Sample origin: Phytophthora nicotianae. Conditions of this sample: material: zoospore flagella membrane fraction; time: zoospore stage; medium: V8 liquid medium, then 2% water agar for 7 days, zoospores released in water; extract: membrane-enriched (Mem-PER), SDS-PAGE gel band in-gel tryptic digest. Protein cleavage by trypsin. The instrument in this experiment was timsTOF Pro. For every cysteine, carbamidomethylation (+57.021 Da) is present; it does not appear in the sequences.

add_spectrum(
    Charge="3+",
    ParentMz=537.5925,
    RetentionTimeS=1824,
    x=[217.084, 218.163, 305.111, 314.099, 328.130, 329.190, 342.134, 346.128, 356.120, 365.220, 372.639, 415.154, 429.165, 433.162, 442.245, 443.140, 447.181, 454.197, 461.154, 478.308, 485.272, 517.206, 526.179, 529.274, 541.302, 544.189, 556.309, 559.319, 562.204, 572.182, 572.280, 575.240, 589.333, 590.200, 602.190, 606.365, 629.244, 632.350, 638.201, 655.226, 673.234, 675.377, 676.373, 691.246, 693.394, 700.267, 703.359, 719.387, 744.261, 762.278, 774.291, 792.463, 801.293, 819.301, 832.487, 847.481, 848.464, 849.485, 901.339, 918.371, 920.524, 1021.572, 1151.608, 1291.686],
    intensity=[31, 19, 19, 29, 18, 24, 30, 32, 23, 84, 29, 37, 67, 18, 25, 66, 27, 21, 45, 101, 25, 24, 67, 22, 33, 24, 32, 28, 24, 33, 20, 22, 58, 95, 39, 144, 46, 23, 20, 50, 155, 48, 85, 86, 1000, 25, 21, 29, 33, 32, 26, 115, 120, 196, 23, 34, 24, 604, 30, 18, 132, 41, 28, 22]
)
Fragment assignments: 365.22 = y(3); 478.31 = y(4); 606.37 = y(5); 693.39 = y(6); 792.46 = y(7); 849.49 = y(8); 920.52 = y(9); 1021.57 = y(10); 461.15 = b(4); 590.20 = b(5); 691.25 = b(6); 762.28 = b(7); 819.30 = b(8); 918.37 = b(9); 589.33 = y(5)-17; 675.38 = y(6)-18; 676.37 = y(6)-17; 314.10 = b(3)-18; 443.14 = b(4)-18; 572.18 = b(5)-18; 673.23 = b(6)-18; 744.26 = b(7)-18; 801.29 = b(8)-18; 217.08 = a(2); 562.20 = a(5); 346.13 = int. ESE
Putative peptide: DESEETAGVSQLFAK (prob. 99%)
Mods: none | Elemental formula: C68H107N17O28 | Theoretical neutral mass: 1609.7471 Da | Share of listed intensity explained: 76% | Bond coverage: 9 of 14 | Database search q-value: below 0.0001